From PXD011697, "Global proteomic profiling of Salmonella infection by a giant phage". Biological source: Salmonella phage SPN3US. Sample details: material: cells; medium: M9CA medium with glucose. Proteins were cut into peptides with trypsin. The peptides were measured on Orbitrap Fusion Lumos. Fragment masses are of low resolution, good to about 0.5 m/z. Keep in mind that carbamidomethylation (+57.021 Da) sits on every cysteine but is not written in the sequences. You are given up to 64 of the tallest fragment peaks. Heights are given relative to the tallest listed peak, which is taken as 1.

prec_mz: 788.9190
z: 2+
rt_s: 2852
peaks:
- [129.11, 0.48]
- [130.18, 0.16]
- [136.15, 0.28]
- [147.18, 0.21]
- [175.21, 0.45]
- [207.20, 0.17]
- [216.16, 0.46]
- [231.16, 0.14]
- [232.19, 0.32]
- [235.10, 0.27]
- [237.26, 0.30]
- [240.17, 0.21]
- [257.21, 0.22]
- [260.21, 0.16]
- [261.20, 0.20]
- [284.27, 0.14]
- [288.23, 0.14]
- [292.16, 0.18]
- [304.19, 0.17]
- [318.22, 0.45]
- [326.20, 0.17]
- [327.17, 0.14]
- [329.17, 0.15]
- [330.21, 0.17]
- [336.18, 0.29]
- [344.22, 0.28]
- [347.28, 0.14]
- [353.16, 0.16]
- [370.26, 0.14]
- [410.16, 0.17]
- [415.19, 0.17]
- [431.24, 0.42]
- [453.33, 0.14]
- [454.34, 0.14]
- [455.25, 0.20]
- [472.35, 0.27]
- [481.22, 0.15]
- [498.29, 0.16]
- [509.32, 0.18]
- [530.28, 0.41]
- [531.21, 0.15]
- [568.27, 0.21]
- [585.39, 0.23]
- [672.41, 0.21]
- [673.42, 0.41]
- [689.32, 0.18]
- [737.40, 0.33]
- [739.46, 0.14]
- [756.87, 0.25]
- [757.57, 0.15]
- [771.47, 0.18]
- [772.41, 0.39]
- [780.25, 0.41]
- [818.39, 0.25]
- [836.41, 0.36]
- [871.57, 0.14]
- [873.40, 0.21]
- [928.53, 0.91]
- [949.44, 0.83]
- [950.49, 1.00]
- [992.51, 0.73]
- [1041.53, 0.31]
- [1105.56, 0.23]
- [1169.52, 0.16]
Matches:
1. SKQQIGVVGM(+15.99)AVMGR | weak, 50%
2. SKQQIGVVGMAVM(+15.99)GR | weak, 45%
The doubt is over which residue is modified.
Observed mass: 1575.823 Da
Ion assignments (first sequence): 175.21 (y1 +R), 232.19 (y2 +G), 737.40 (y7), 836.41 (y8 +V), 992.51 (y10 +GV), 1105.56 (y11 +I), 216.16 (b2 +SK), 344.22 (b3 +Q), 472.35 (b4 +Q), 585.39 (b5 +I), 673.42 (b13²⁺), 326.20 (b3-H2O), 455.25 (b4-NH3), 568.27 (b5-NH3), 780.25 (p-H2O²⁺)